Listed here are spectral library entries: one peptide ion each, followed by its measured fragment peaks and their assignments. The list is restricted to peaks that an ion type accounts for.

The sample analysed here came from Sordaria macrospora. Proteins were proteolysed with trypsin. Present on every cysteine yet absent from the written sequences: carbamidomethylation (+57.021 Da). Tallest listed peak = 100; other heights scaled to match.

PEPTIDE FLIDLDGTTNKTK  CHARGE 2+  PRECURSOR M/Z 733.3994
120.081 45 immonium F
129.102 9 y1-H2O
130.087 3 y1-NH3
147.113 7 y1
201.123 5 internal-ID-CO
229.118 12 internal-ID
233.165 100 a2
243.145 3 internal-NK
248.160 6 y2
261.159 90 b2
342.202 12 internal-LID
344.146 3 internal-DLD
374.243 6 b3
376.255 5 y3
457.230 5 internal-IDLD
489.268 24 b4
490.296 6 y4
591.345 7 y5
603.323 15 y11++
659.862 6 y12++
692.394 4 y6
731.401 3 y7-H2O
749.414 40 y7
846.428 5 y8-H2O
847.410 3 y8-NH3
864.442 46 y8
959.510 5 y9-H2O
977.525 32 y9
1074.541 9 y10-H2O
1075.515 8 y10-NH3
1092.553 67 y10
1187.616 6 y11-H2O
1188.602 3 y11-NH3
1205.641 56 y11
Conf.: 99%

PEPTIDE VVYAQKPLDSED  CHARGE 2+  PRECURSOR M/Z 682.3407
101.071 11 immonium Q
102.055 8 immonium E
134.044 7 y1
136.076 44 immonium Y
171.149 100 a2
189.087 2 internal-SE-CO
199.144 60 b2
200.103 2 internal-AQ
207.113 16 internal-YA-CO
217.082 13 internal-SE
235.107 14 internal-YA
235.143 4 internal-VY-CO
245.076 18 y2-H2O
257.160 3 internal-QK
263.088 3 y2
263.140 6 internal-VY
326.171 10 internal-PLD
328.197 2 internal-AQK
332.105 2 y3-H2O
334.175 3 internal-VYA
362.209 16 b3
363.166 13 internal-YAQ
413.203 4 internal-PLDS
433.244 5 b4
454.265 5 internal-KPLD
462.232 4 internal-VYAQ
542.244 10 internal-PLDSE
561.304 2 b5
657.271 8 y6-H2O
675.283 52 y6
689.401 2 b6
785.361 7 y7-H2O
803.377 32 y7
913.421 5 y8-H2O
914.415 18 y8-NH3
931.425 9 y8
984.460 3 y9-H2O
1002.474 30 y9
1147.527 5 y10-H2O
1165.538 51 y10
Conf.: 99%

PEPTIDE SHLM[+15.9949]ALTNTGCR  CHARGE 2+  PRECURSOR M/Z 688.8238
110.071 10 immonium H
175.118 3 y1
197.103 8 a2
207.086 2 b2-H2O
223.156 3 internal-HL-CO
225.098 100 b2
251.149 3 internal-HL
261.124 3 internal-LM[+15.9949]
320.171 4 b3-H2O
338.180 35 b3
421.220 3 b4-CH4SO
485.217 6 b4
492.255 3 b5-CH4SO
556.255 4 b5
607.258 5 y5
656.823 4 precursor-CH4SO++
708.303 21 y6
821.388 17 y7
892.431 44 y8
975.467 38 y9-CH4SO
1039.463 30 y9
1088.552 49 y10-CH4SO
1152.544 23 y10
Conf.: 99%

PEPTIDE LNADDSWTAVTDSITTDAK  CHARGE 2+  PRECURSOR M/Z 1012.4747
147.113 6 y1
159.091 4 immonium W
186.087 7 internal-NA
200.140 4 a2
211.107 6 b2-NH3
218.150 14 y2
228.134 31 b2
299.172 8 b3
301.114 6 internal-NAD
333.177 7 y3
414.198 8 b4
416.143 3 internal-NADD
434.224 11 y4
512.199 4 b5-NH3
529.222 3 b5
535.274 35 y5
599.231 4 b6-NH3
616.255 5 b6
648.344 7 y6
735.388 25 y7
785.306 5 b7-NH3
802.339 3 b7
850.409 16 y8
951.458 100 y9
1050.527 67 y10
1121.562 35 y11
1122.574 46 y11 iso1
1222.613 81 y12
1408.688 17 y13
1495.708 9 y14
1725.786 3 y16
Conf.: 99%

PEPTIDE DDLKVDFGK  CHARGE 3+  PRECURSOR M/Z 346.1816
72.080 21 immonium V
84.081 49 immonium K-NH3
86.097 32 immonium L/I
88.039 51 a1
101.108 3 immonium K
120.081 62 immonium F
129.102 100 y1-H2O
130.086 11 y1-NH3
147.113 17 y1
186.123 8 y2-H2O
187.108 4 y2-NH3
203.066 17 a2
204.134 36 y2
215.104 1 internal-VD
231.060 8 b2
235.107 4 internal-DF-CO
242.186 6 internal-LK
263.103 3 internal-DF
338.684 7 y6-NH3++
343.196 5 internal-KVD
351.202 45 y3
403.740 5 y7++
419.191 3 internal-VDFG
448.219 4 y4-H2O
456.278 4 internal-DLKV
461.254 2 y8++
466.227 23 y4
547.287 5 y5-H2O
553.296 1 b5-H2O
565.297 50 y5
668.326 1 b6-H2O
675.377 2 y6-H2O
693.392 17 y6
Conf.: 99%